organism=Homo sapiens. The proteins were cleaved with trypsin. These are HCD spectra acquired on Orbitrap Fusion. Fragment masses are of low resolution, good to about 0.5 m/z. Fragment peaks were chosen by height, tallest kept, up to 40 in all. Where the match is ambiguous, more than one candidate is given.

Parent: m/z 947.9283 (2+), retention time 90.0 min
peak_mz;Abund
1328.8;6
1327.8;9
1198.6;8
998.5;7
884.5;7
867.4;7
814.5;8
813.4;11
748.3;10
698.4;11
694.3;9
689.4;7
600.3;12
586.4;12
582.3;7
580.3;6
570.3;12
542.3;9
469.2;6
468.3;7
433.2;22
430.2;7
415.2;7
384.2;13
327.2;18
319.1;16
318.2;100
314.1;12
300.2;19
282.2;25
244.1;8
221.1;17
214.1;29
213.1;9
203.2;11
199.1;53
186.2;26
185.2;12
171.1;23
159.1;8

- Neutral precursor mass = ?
  Subtract 1.00728 from the m/z and multiply the result by 2: 1893.842 Da.

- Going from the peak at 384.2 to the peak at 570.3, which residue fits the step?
  Gap: 186.1 | Match: tryptophan (W) | Residue mass: 186.1

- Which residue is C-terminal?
  Threonine (T)

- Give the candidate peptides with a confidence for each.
  NVLGWQDANSTEFDPTT
P(correct): 0.99

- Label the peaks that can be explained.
  318.2 → y3
214.1 → b2
186.2 → a2
433.2 → y4
300.2 → y3-H2O
327.2 → b3
221.1 → y2
384.2 → b4
570.3 → b5
813.4 → b7
203.2 → y2-H2O
698.4 → b6
542.3 → a5
159.1 → Imm-W
884.5 → b8
998.5 → b9
415.2 → y4-H2O
867.4 → b8-NH3
580.3 → y5

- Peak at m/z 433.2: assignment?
  The annotation at m/z 433.2 is y4, which stands for the last 4 residues (DPTT), charge 1+.